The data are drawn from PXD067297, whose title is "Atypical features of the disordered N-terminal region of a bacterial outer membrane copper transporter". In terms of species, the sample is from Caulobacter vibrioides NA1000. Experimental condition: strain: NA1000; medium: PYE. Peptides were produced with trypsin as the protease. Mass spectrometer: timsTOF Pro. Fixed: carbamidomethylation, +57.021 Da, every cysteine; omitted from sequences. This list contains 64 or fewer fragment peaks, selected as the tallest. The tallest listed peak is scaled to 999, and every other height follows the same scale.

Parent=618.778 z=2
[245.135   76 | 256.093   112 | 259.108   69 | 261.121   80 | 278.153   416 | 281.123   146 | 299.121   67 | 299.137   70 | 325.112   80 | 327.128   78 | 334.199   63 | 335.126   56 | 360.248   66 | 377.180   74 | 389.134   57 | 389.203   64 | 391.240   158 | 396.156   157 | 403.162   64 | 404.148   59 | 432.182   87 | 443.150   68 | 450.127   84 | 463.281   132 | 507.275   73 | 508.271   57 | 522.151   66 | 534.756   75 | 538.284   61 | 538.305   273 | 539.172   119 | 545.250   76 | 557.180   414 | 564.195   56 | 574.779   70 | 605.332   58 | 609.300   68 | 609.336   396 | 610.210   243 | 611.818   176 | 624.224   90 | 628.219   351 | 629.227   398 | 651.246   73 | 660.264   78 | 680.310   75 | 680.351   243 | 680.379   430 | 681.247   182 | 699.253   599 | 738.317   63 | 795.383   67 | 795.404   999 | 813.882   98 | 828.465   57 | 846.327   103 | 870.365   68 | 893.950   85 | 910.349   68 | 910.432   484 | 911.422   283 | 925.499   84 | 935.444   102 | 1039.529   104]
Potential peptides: {"(-17.03)-QGSADDAAFIMK": "firm"}
Calculated mass: 1235.5492 Da
Explained intensity: 57%
Backbone bonds with an ion: 9 of 11
Protein: NAD(P) transhydrogenase subunit beta (CCNA_03412, A0A0H3CEU9)
Location: 303-314
Residues the ladder does not order: Q1-G2, M11-K12
Ions assigned:
256.093 b_3
278.153 y_2
299.137 a_4
327.128 b_4
389.203 y_7-H2O 2+
391.240 y_3
534.756 y_10 2+
538.305 y_4
539.172 b_6-H2O
557.180 b_6
609.336 y_5
610.210 b_7-H2O
628.219 b_7
680.379 y_6
681.247 b_8-H2O
699.253 b_8
795.404 y_7
846.327 b_9
910.432 y_8